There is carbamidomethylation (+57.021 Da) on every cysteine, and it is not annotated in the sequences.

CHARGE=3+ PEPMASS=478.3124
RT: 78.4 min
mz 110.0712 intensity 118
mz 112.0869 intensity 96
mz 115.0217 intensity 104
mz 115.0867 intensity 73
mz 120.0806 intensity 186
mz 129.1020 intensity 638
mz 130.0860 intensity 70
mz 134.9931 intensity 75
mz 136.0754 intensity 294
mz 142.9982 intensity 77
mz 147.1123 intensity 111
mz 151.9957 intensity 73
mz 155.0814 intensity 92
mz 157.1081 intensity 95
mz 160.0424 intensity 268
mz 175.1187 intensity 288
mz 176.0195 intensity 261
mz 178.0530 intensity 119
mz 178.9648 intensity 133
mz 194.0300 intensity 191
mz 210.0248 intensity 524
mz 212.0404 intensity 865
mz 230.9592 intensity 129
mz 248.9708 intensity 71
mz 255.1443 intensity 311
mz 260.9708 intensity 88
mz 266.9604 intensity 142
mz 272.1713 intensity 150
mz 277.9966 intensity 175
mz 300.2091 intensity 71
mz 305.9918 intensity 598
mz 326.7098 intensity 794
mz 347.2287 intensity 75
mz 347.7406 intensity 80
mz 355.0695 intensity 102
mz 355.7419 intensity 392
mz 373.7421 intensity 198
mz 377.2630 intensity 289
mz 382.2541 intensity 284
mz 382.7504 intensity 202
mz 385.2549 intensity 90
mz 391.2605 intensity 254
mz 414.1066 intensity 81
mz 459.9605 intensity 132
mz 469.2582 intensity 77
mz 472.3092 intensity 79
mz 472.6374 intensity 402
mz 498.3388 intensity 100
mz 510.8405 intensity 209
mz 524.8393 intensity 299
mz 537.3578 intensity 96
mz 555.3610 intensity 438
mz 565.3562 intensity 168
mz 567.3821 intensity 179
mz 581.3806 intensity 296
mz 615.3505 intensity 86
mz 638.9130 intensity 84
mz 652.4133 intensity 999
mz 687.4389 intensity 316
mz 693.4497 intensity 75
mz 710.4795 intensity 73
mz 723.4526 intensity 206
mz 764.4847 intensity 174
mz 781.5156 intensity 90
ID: RRVGLKAPGIIPR
Estimated probability: 99%
Mods: none; Chemical formula: C64H117N23O14; Monoisotopic mass: 1431.9150 Da; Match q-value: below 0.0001; Measured neutral mass: 1431.915 Da; Order not fixed by the main ion series: V3-K6
Fragment ions: 175.12 y1, 272.17 y2, 385.25 y3, 498.34 y4, 555.36 y5, 652.41 y6, 326.71 y6++, 723.45 y7, 638.91 y12++, 157.11 b2++, 710.48 b6, 355.74 b6++, 781.52 b7, 391.26 b7++, 524.84 b10++, 581.38 b11++, 255.14 y2-NH3, 565.36 b5-NH3, 693.45 b6-NH3, 347.23 b6-NH3++, 764.48 b7-NH3, 382.25 b7-H2O++, 382.75 b7-NH3++, 472.31 prec-H2O+++, 472.64 prec-NH3+++, 155.08 int. PG, 112.09 immonium R-NH3

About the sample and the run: Organisms in this study: Homo sapiens and Mus musculus. The digest was prepared with trypsin. Acquired on Q Exactive.